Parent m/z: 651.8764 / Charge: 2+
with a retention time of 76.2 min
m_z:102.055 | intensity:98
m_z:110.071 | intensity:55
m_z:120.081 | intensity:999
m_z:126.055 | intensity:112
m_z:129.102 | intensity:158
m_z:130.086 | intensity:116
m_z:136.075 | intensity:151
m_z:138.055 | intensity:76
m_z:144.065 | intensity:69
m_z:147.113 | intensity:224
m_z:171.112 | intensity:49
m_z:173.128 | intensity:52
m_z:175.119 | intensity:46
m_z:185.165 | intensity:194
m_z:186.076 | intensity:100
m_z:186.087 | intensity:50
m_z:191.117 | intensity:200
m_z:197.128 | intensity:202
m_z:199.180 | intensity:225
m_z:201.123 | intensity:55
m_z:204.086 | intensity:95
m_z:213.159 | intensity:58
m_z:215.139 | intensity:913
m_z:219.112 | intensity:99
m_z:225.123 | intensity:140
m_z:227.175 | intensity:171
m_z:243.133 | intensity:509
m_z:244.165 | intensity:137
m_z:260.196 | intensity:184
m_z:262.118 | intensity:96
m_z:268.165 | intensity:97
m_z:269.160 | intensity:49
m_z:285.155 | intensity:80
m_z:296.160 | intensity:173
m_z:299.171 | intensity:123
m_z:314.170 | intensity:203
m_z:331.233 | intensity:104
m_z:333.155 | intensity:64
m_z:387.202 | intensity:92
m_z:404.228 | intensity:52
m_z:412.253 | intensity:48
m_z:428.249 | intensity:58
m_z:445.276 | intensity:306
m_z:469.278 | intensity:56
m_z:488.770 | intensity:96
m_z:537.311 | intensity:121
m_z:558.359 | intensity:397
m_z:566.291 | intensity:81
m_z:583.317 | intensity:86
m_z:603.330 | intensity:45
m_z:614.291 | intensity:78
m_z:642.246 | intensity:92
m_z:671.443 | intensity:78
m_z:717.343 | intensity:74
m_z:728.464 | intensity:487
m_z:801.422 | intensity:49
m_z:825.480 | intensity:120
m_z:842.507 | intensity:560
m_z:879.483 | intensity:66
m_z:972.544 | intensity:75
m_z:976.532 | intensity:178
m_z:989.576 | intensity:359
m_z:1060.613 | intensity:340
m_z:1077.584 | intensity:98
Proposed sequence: ELAFNGIINAIK, probability 0.99
Mods: none
Calculated mass: 1301.7343 Da
Precursor error: +3.0 ppm
Explained intensity: 74%
Backbone bonds with an ion: 10 of 11
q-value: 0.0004
Protein match: Uncharacterized protein LOC116296163 isoform X1 (LOC116296163, A0A6P8I4Z4)
Position in protein: 478-489
Cleavage: one end was not made by the enzyme
Peak labels: 102.06 (a1) | 120.08 (Imm-F) | 129.10 (y1-H2O) | 130.09 (y1-NH3) | 147.11 (y1) | 171.11 (int(GI)) | 186.09 (int(NA)) | 191.12 (int(AF-CO)) | 199.18 (int(II-CO)) | 215.14 (a2) | 219.11 (int(AF)) | 225.12 (b2-H2O) | 227.18 (int(II)) | 243.13 (b2) | 260.20 (y2) | 262.12 (int(FN)) | 285.16 (int(NGI)) | 296.16 (b3-H2O) | 299.17 (int(INA)) | 314.17 (b3) | 331.23 (y3) | 333.16 (int(AFN)) | 412.25 (int(IINA)) | 428.25 (y4-NH3) | 445.28 (y4) | 558.36 (y5) | 614.29 (b6-H2O) | 671.44 (y6) | 728.46 (y7) | 825.48 (y8-NH3) | 842.51 (y8) | 972.54 (y9-NH3) | 989.58 (y9) | 1060.61 (y10)

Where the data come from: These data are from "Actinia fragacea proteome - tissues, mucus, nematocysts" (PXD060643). Taxonomy: Actinia fragacea. The sample: material: nematocysts; extract: SDT buffer protein extract, trypsin digest. Proteins were proteolysed with trypsin. Instrument: Q Exactive HF.